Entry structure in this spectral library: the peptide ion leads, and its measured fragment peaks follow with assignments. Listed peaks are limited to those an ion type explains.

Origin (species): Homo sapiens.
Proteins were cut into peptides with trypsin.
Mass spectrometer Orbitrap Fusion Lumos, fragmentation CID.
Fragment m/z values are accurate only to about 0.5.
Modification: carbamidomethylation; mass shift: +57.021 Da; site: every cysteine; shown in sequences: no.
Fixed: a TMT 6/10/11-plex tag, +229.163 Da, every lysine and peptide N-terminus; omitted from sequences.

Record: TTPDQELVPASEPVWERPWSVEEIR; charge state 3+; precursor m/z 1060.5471
1503.2  89 "b(24)++",
1498.9  113 "b(12) isotope",
1497.9  201 "b(12)",
1480.9  44 "b(12)-NH3",
1447.2  837 "b(23)++",
1425.7  245 "y(24)++",
1382.7  214 "b(22)++",
1375.1  851 "y(23)++",
1269.1  999 "y(21)++",
1205.0  131 "y(20)++",
1140.5  238 "y(19)++",
1114.7  230 "b(8) isotope",
1113.7  419 "b(8)",
1085.7  61 "a(8)",
1083.6  89 "y(18)++ or b(17)++",
1034.4  568 "y(17)++",
1016.6  81 "y(8) isotope",
1015.6  290 "y(8)",
1014.7  205 "b(7)",
902.5  75 "b(6) isotope",
901.6  175 "b(6)",
842.3  736 "y(13)++",
772.4  55 "b(5)",
644.4  392 "b(4)",
586.5  120 "y(9)++",
432.3  86 "b(2)"
ID confidence: 99%

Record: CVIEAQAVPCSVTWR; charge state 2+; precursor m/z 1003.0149
1813.0  39 "b(14)-H2O",
1615.8  95 "y(14)",
1517.8  37 "y(13) isotope",
1516.8  265 "y(13)",
1403.7  315 "y(12)",
1274.7  333 "y(11)",
1203.6  230 "y(10)",
1186.6  52 "y(10)-NH3",
1101.5  38 "b(8) isotope",
1100.7  657 "b(8)",
1082.6  32 "b(8)-H2O",
1075.6  178 "y(9)",
994.4  124 "prec-H2O++",
930.5  395 "b(6)",
905.5  999 "y(7)",
902.6  30 "a(6)",
888.5  60 "y(7)-NH3",
808.5  32 "y(6)",
802.5  245 "b(5)",
731.5  326 "b(4)",
602.4  233 "b(3)",
561.4  32 "y(4)",
489.3  188 "b(2)",
461.3  56 "a(2)",
390.3  73 "b(1)",
362.2  58 "a(1)"
ID confidence: 99%

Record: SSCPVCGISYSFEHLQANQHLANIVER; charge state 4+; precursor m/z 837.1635
1294.0  238 "y(22)++",
1214.0  258 "y(21)++",
1198.4  149 "b(19)++",
1129.0  999 "y(19)++",
1068.3  160 "b(17)-H2O++",
1015.2  380 "b(25)+++",
977.6  266 "b(7) or b(15)++",
960.3  236 "y(16)++",
920.5  197 "b(6)",
822.4  172 "y(14)++",
814.6  173 "y(7)",
760.5  377 "b(5)",
753.2  433 "y(19)+++ or y(13)++",
701.4  234 "y(6)",
564.4  410 "b(3)",
376.3  242 "a(2)"
ID confidence: 99%

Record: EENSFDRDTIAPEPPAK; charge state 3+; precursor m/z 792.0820
952.5  97 "b(6) isotope",
951.5  184 "b(6)",
944.4  225 "y(15)++",
867.8  999 "b(13)++ or y(6)",
754.8  528 "b(11)++",
712.7  331 "y(11)++",
642.5  337 "y(4) isotope",
641.5  738 "y(4)",
612.1  232 "b(8)++",
544.5  140 "y(3)",
376.3  237 "y(1)",
321.4  223 "y(4)++"
ID confidence: 99%